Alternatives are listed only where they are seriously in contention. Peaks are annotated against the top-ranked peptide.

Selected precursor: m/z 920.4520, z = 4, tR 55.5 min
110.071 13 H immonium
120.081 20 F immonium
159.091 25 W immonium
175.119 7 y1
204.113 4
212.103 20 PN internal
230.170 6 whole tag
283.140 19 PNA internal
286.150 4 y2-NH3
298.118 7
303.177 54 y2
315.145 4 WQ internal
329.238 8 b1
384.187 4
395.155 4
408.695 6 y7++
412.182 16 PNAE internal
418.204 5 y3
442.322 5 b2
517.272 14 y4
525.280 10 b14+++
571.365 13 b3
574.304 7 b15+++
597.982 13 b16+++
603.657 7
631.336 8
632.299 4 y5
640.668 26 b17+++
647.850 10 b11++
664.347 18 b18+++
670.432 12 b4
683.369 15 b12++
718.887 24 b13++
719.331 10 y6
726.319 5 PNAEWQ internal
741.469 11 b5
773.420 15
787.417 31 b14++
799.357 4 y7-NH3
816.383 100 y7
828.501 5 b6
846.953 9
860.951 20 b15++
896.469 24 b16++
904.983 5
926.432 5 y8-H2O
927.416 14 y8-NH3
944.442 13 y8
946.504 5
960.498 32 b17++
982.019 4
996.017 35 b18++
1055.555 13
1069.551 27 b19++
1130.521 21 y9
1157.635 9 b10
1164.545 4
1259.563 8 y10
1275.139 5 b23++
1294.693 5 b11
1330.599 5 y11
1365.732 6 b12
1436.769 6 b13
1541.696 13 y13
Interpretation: [TMT6plex]-VLEVASGSGQHAAHFAQAFPNAEWQPSDVDQR (99%)
Elemental formula: C159[13C]4H241N46[15N]O51 | Precursor error: -0.7 ppm | Backbone bonds with an ion: 27 of 31 | Protein match: Methyltransferase-like 26 (Mettl26, Q9DCS2) | Species: Mus musculus | Neutral mass: 3677.779 Da | Residues the ladder does not order: G7-Q10, P20-N21

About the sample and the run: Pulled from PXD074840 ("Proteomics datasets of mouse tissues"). The sample was obtained from Mus musculus. Tissue-resolved proteome and N-glycoproteome atlas of adult male and female C57BL/6N mice across many tissues. Each tissue was analysed as a TMT 11-plex set of five males and five females plus a pooled reference. Enzymatic digestion was performed using trypsin. Spectra were acquired by HCD fragmentation; the instrument was Orbitrap Exploris 240.